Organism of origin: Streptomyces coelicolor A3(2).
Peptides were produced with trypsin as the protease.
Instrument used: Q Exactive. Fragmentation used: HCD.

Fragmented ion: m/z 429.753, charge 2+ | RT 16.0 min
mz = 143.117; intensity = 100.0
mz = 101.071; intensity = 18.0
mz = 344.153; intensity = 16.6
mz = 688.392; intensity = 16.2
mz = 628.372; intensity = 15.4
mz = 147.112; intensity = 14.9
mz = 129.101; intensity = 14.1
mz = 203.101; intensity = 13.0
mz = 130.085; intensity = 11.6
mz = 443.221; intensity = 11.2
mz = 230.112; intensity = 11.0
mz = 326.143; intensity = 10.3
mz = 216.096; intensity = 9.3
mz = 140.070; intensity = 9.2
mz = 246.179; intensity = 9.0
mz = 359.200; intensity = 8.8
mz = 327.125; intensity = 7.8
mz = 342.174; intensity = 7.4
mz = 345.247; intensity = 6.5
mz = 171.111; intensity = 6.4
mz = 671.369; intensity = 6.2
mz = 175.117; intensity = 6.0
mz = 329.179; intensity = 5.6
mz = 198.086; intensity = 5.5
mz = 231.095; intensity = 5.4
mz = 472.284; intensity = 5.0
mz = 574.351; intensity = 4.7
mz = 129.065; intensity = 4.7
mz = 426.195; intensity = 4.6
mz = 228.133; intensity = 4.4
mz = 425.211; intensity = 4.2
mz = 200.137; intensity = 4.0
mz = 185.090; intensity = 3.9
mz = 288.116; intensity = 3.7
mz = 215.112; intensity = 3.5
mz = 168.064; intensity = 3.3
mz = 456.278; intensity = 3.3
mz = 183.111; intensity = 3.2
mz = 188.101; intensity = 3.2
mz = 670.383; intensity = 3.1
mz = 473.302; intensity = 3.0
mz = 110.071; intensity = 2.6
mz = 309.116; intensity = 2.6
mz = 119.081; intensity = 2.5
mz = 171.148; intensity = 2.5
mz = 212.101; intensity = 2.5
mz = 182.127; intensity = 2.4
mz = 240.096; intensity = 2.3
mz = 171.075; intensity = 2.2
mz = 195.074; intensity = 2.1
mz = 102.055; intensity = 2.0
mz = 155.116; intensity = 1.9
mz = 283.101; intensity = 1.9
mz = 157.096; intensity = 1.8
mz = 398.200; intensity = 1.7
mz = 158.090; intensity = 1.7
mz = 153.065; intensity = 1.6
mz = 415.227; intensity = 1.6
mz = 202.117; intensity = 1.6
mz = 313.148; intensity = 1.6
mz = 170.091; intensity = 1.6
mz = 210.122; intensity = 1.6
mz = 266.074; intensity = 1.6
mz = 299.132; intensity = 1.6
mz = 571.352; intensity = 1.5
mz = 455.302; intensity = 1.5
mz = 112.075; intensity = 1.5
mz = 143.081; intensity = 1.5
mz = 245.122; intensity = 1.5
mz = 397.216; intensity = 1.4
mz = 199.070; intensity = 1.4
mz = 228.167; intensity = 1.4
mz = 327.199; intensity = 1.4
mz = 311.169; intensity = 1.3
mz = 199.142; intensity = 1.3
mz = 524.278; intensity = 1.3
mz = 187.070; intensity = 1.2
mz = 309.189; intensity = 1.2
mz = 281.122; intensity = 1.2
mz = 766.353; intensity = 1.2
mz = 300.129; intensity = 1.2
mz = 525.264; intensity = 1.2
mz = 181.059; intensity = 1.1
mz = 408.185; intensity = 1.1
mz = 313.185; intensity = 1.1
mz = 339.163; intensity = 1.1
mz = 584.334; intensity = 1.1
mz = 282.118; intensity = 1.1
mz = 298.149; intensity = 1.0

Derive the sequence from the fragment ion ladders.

Given a precursor m/z of 429.753 and a charge of 2+, the neutral mass equals 857.491 Da.

We read the y series from the C-terminus, starting from water plus a proton (19.018):
y1 147.112: +128.094 = K
y2 246.179: +99.067 = V
y3 345.247: +99.068 = V
y4 473.302: +128.055 = Q
y5 574.351: +101.049 = T
y6 688.392: +114.041 = N
Final y -> MH+: 170.11 = a gap, perhaps A + V, or G + L/I

Together the steps give <170.11>NTQVVK, with each open stretch written as its mass.

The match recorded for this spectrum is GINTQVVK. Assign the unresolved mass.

GI weighs 170.106, for the gap of 170.11.
Total: 857.497 Da calculated, 857.491 Da from the precursor.

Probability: 99%
Assignments: 143.117 -> a2+ | 101.071 -> immonium Q | 344.153 -> internal NTQ | 688.392 -> y6+ | 147.112 -> y1+ | 129.101 -> y1-H2O+ | 130.085 -> y1-NH3+ | 443.221 -> internal NTQV | 326.143 -> internal NTQ-H2O | 246.179 -> y2+ | 345.247 -> y3+ | 171.111 -> b2+ | 671.369 -> y6-NH3+ | 329.179 -> internal INT | 574.351 -> y5+ | 456.278 -> y4-NH3+ | 670.383 -> y6-H2O+ | 473.302 -> y4+ | 228.167 -> y2-H2O+ | 327.199 -> internal QVV | 311.169 -> internal INT-H2O
Further peaks fit a co-eluting peptide: TEGVIPSR (2+, m/z 429.74): 175.117 -> y1+ | 231.095 -> b2+ | 288.116 -> b3+ | 359.200 -> y3+ | 472.284 -> y4+ | 571.352 -> y5+ | 628.372 -> y6+